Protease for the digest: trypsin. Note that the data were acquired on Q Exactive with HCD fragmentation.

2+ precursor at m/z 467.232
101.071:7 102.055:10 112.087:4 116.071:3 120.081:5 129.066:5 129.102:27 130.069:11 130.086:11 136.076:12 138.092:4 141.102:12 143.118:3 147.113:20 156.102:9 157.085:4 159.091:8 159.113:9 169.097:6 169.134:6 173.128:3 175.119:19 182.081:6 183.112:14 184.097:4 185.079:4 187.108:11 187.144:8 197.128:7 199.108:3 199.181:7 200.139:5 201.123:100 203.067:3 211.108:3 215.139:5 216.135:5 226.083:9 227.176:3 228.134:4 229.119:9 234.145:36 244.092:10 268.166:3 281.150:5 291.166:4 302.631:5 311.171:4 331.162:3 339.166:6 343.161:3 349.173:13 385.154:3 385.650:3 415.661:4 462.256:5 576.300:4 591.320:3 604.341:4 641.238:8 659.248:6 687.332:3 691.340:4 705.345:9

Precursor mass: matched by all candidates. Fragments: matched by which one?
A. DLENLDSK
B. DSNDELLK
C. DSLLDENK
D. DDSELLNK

A, peptide DLENLDSK. Matches among the b and y ions: 7 for A, 2 for B, 2 for C and 1 for D.

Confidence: 0.99
Peak identities: Imm-E at 102.055 | y1-H2O at 129.102 | y1-NH3 at 130.086 | y1 at 147.113 | a2 at 201.123 | b2-H2O at 211.108 | y2-H2O at 216.135 | b2 at 229.119 | y2 at 234.145 | y3-H2O at 331.162 | int NLD at 343.161 | y3 at 349.173 | y4 at 462.256 | y5 at 576.300 | y6-H2O at 687.332 | y6 at 705.345